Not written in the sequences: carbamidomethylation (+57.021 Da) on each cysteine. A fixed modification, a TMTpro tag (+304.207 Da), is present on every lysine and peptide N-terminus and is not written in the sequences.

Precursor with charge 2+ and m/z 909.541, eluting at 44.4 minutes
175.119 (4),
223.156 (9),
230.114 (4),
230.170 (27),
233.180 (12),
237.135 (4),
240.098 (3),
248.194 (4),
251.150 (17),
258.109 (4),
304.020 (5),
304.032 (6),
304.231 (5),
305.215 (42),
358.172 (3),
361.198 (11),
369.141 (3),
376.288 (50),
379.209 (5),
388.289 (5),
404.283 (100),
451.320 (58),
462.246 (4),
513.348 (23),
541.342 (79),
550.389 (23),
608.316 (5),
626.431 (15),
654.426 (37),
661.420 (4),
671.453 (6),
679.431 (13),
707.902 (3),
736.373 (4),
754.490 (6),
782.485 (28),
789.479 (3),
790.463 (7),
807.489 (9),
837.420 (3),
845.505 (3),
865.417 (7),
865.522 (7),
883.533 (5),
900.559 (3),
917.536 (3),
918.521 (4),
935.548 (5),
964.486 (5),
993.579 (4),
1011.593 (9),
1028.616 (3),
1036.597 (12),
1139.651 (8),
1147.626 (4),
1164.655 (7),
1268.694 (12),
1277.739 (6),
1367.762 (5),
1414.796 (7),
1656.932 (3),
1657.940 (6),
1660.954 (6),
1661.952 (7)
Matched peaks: 451.320 -> y1 +K; 550.389 -> y2 +V; 679.431 -> y3 +E; 807.489 -> y4 +Q; 935.548 -> y5 +Q; 1036.597 -> y6 +T; 1164.655 -> y7 +Q; 1277.739 -> y8 +L; 1414.796 -> y9 +H; 707.902 -> y9(2+); 404.283 -> b1 +V; 541.342 -> b2 +H; 654.426 -> b3 +L; 782.485 -> b4 +Q; 883.533 -> b5 +T; 1011.593 -> b6 +Q; 1139.651 -> b7 +Q; 1268.694 -> b8 +E; 1367.762 -> b9 +V; 661.420 -> y3-18; 789.479 -> y4-18; 790.463 -> y4-17; 917.536 -> y5-18; 918.521 -> y5-17; 1147.626 -> y7-17; 865.522 -> b5-18; 993.579 -> b6-18; 376.288 -> a1; 513.348 -> a2; 626.431 -> a3; 754.490 -> a4; 223.156 -> int HL-28; 230.114 -> int QT; 240.098 -> int QE-18; 251.150 -> int HL; 258.109 -> int QE; 358.172 -> int QTQ; 379.209 -> int HLQ; 305.215 -> tag ion
Proposed sequence: VHLQTQQEVK - 0.99
Formula: C68[13C]14H138N18[15N]4O23; Monoisotopic mass: 1817.0656 Da; Cleavages seen: 9 of 9; From protein: Mitochondrial dicarboxylate carrier (Slc25a10, O89035); Location: 31-40; Residues the ladder does not order: none

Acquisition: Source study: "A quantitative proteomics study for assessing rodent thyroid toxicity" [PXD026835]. The sample was prepared from Rattus norvegicus. Sample conditions: strain: Wistar (RjHan:WI), male; material: liver; fraction: 1. Proteolysis was carried out with trypsin. Which instrument and fragmentation? Q Exactive HF and HCD.